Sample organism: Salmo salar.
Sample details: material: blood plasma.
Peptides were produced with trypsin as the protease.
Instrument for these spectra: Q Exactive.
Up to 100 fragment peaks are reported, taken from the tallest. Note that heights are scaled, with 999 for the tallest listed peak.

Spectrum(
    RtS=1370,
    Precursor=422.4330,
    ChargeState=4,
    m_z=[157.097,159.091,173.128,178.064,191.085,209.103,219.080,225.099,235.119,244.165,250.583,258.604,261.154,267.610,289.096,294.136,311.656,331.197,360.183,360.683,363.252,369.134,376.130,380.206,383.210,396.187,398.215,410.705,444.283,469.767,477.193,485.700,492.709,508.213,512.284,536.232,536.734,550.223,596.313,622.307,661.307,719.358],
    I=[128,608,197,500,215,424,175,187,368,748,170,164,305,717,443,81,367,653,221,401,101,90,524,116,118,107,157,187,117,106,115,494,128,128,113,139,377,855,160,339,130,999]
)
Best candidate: C[+57.0215]QSWSSMTPHSHNK
Conf.: confident
Runners-up: none in contention
Modified residues: carbamidomethylation on C1; Elemental formula: C69H103N23O23S2; Precursor mass error: -0.6 ppm; Intensity explained: 34%; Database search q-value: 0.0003; Protein: Plasminogen (LOC106571394, A0A1S3MAB2); Location: 391-404; Taxon: Salmo salar
What each peak is: 261.15 y2; 398.22 y3; 622.31 y5; 311.66 y5++; 719.36 y6; 360.18 y6++; 410.71 y7++; 289.10 b2; 376.13 b3; 380.21 y3-H2O; 159.09 imm W